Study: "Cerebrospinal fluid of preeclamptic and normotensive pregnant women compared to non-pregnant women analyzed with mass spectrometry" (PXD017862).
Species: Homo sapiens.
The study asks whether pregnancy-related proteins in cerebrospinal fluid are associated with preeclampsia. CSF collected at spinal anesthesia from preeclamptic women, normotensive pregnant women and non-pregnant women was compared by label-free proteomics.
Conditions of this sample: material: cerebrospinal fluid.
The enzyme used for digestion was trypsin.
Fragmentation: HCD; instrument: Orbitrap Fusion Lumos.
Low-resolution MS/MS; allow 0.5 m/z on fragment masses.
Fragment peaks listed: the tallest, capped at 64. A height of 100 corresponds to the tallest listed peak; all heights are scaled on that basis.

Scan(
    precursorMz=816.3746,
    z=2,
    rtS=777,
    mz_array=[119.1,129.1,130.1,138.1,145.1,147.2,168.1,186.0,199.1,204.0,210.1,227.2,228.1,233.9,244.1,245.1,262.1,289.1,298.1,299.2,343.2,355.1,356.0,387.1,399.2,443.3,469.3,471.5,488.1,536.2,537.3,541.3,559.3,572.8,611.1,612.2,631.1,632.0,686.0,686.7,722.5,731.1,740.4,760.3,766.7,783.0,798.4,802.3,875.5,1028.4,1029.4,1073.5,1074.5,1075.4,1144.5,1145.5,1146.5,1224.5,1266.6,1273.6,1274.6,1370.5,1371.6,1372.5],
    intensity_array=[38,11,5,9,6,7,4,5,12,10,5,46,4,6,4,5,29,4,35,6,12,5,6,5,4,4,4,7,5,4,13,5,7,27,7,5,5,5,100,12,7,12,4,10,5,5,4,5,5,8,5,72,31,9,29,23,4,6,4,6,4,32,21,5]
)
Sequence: TC[Carbamidomethyl]PEAPTDEC[Carbamidomethyl]KPVK, 99%
Chemical formula: C67H110N18O25S2
Mass error: +1.0 ppm
Explained intensity: 55%
Bonds covered: 8 of 13
Organism: Homo sapiens
Peptide ends: one end was not made by the enzyme
Assigned peaks: {"129.1": "y(1)-H2O", "147.2": "y(1)", "244.1": "b(2)-H2O", "262.1": "b(2)", "343.2": "y(3)", "488.1": "b(4)", "537.3": "y(9)^2+", "541.3": "b(5)-H2O", "572.8": "y(10)^2+", "686.0": "y(12)^2+", "760.3": "y(6)", "875.5": "y(7)", "1073.5": "y(9)", "1074.5": "y(9) M+1", "1144.5": "y(10)", "1145.5": "y(10) M+1", "1273.6": "y(11)", "1274.6": "y(11) M+1", "1370.5": "y(12)", "1371.6": "y(12) M+1"}